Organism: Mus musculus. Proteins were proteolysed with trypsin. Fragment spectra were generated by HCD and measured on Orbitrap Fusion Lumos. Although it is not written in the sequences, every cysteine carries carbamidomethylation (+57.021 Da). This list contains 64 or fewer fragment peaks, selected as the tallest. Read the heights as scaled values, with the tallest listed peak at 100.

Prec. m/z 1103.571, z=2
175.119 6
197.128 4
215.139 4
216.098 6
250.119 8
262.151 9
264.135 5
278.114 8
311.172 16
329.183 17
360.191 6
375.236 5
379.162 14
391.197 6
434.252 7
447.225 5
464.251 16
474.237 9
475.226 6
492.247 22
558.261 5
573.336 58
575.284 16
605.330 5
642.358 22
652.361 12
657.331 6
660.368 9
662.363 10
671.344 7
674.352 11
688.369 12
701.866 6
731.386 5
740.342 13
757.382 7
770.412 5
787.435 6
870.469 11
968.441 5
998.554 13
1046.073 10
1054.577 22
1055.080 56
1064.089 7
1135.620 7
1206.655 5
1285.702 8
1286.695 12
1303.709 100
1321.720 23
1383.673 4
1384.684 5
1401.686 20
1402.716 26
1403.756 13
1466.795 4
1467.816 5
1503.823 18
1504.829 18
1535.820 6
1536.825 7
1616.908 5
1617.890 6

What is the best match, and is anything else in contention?
ITNYLTVPAHKLDS[+79.9663]PTLSR
Confidence in the match: confident, 99%

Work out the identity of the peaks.
y1: 175.119
b2-H2O: 197.128
b2: 215.139
internal TN: 216.098
internal NY-CO: 250.119
y2: 262.151
internal NY: 278.114
b3-H2O: 311.172
b3: 329.183
y3: 375.236
internal TNY: 379.162
internal NYL: 391.197
internal PAHK: 434.252
a4: 464.251
b4-H2O: 474.237
b4: 492.247
y5: 573.336
b5: 605.330
y6-H3PO4: 642.358
y12-H3PO4++: 652.361
internal PAHKLD: 662.363
b6-H2O: 688.369
y6: 740.342
y7-H3PO4: 757.382
b7-H2O: 787.435
y8-H3PO4: 870.469
y8: 968.441
precursor-H3PO4++: 1054.577
y10-H3PO4: 1135.620
y11-H3PO4: 1206.655
y12-H3PO4: 1303.709
y12-H2O: 1383.673
y12-H2O isotope: 1384.684
y12: 1401.686
b13: 1466.795
y14-H3PO4: 1503.823
y14-H3PO4 isotope: 1504.829
b14-H3PO4: 1535.820
b14-H3PO4 isotope: 1536.825
y15-H3PO4: 1616.908

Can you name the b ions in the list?
b2, b3, b4, b5 and b13.

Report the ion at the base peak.
The identity of the m/z 1303.709 peak is y12-H3PO4: the last 12 residues (PAHKLDSPTLSR), charge 1+ after loss of phosphoric acid.

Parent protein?
Sodium/hydrogen exchanger 1 (Slc9a1, Q61165), residues 684 to 702.